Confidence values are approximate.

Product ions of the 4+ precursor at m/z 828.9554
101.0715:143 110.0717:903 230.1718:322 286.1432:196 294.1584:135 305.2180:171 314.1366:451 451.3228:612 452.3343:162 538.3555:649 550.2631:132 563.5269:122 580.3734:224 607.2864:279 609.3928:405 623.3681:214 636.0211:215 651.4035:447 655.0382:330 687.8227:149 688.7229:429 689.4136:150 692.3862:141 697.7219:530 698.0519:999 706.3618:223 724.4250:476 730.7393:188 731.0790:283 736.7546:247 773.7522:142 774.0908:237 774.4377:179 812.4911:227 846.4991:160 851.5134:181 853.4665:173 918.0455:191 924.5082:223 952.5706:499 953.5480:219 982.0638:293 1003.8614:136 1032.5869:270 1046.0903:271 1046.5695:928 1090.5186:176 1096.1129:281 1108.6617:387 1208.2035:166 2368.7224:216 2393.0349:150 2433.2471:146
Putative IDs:
- [TMTpro]-REEK[TMTpro]PGAALESGAGEVQAAEDASK[TMTpro] | 0.90
Modifications: a TMTpro tag on the N-terminus, a TMTpro tag on K4 and a TMTpro tag on K24; Formula: C122[13C]21H237N33[15N]6O49; Bonds covered: 8 of 23; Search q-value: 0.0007; Precursor neutral mass: 3311.792 Da
Fragment assignments: {"y1": 451.3228, "y2": 538.3555, "y3": 609.3928, "y4": 724.4250, "y5": 853.4665, "y6": 924.5082, "b15^2": 1046.0903, "b15^3": 697.7219, "b16^3": 730.7393, "internal GEV": 286.1432, "imm(Q)": 101.0715, "intact tag": 305.2180, "b15^3+i": 698.0519, "b16^3+i": 731.0790}

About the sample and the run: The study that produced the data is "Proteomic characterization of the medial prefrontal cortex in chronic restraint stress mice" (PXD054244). Source organism: Mus musculus. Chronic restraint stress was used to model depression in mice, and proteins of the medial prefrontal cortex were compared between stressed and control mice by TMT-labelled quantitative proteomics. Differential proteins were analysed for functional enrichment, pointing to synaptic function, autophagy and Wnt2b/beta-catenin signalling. Sample details: material: medial prefrontal cortex. Enzymatic digestion was performed using trypsin. Spectra from Orbitrap Fusion Lumos.